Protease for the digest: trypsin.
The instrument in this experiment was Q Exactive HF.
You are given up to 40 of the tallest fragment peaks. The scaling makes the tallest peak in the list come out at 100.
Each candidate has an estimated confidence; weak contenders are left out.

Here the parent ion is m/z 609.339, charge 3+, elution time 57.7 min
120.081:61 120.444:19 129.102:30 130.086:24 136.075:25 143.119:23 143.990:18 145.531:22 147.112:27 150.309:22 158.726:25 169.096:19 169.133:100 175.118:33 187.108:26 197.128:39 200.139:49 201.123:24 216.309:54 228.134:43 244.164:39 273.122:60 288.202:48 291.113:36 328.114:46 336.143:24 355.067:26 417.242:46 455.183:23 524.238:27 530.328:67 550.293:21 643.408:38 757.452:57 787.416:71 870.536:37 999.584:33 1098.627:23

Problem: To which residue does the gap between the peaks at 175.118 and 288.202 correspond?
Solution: The two peaks differ by 113.084; this matches leucine or isoleucine (L/I), residue mass 113.084.

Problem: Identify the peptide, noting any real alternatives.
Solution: VSQTNPTVELNLLELR, very high

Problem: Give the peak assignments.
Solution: b2-H2O 169.096 | y1 175.118 | b2 187.108 | y2 288.202 | y3 417.242 | y4 530.328 | y5 643.408 | y6 757.452 | y7 870.536 | y8 999.584

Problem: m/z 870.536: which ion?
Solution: Peak m/z 870.536 -> y7: the last 7 residues (LNLLELR), charge 1+.

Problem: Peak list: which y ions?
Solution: y1, y2, y3, y4, y5, y6, y7 and y8.

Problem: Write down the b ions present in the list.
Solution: b2.

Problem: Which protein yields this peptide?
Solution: Probable dipeptidyl peptidase 4 (dpp4, Q4WPH9, Aspergillus fumigatus), residues 251 to 266 (not unique: other genes encoding it, 6).